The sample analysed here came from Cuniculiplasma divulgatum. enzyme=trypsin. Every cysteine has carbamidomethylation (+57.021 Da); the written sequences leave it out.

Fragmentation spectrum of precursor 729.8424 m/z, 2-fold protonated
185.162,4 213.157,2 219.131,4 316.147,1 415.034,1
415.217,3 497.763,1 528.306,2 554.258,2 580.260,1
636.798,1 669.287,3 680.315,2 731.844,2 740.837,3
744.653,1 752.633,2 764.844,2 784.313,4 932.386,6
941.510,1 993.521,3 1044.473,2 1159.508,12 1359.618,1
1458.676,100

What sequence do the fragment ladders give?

The precursor, m/z 729.8424 with charge state 2+, has neutral mass 1457.670 Da.

Starting from water plus a proton (19.018), the y series reads from the C-terminus:
y(n) 554.258: +535.240 = a stretch of undetermined residues
y(n) 669.287: +115.029 = D
y(n) 784.313: +115.026 = D
y(n) 1044.473: +260.160 = a gap that could be F + L/I
y(n) 1159.508: +115.035 = D
y(n) 1359.618: +200.110 = a gap that could be L/I + S, or T + V
Going from the last y ion to the whole peptide (MH+): 99.06 = V

Take a proton (1.007) as the start and read the b series from the N-terminus:
b2 213.157: +212.150 = a gap that could be L/I + V
b4 415.217: +202.060 = a gap that could be A + M, or D + S
b5 528.306: +113.089 = L/I

b 213.157 plus y 1359.618 differs from the neutral mass plus two protons by 113.09 = L/I
b 213.157 plus y 1159.508 differs from the neutral mass plus two protons by 87.02 = S
b 528.306 plus y 784.313 differs from the neutral mass plus two protons by 147.07 = F

Putting the steps together: VLSDLFDD<gap 535.240>. This is not a full sequence. Leu and Ile weigh the same, so both are written L.

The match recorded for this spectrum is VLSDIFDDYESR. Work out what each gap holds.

535.240 Da is YESR, whose residues add up to 535.239.
Whole peptide: calculated 1457.667 Da, measured 1457.670.

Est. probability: 0.99
Ion assignments: 185.162 a2, 213.157 b2, 415.217 b4, 528.306 b5, 554.258 y4, 580.260 y9^2, 669.287 y5, 680.315 y11^2, 784.313 y6, 1044.473 y8, 1159.508 y9, 1359.618 y11, 1458.676 parent